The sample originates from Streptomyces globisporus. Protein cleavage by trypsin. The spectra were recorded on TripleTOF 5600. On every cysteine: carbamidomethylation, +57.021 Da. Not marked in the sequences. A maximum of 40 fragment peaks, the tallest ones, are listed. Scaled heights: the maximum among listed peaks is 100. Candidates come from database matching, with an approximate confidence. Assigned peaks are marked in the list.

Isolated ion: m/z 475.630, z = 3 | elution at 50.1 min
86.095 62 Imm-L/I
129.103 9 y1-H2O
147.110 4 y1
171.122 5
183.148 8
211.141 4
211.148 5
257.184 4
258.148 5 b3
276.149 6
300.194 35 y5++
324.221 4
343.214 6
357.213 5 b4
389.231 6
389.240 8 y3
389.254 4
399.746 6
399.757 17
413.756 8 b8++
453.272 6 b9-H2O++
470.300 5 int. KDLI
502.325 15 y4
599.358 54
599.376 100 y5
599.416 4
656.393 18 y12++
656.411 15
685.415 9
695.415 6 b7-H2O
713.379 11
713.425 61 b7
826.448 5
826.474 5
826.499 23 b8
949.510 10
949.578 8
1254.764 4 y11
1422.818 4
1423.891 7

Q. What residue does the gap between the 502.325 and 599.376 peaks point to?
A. The two peaks differ by 97.051; this matches proline (P), residue mass 97.053.

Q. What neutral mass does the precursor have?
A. 1423.868 Da, which is the difference m/z − 1.00728 multiplied by 3.

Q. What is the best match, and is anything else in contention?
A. IGSVKDLIPLLEK [0.99]

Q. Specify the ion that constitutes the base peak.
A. The ion observed at m/z 599.376 is y5. It represents the last 5 residues (PLLEK), charge 1+.

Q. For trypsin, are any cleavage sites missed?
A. The chain stayed uncut after K5, which makes 1.

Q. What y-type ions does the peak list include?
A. y1, y3, y4, y5, y11 and y12.

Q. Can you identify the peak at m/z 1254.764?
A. It is y11 at m/z 1254.764: the last 11 residues (SVKDLIPLLEK), charge 1+.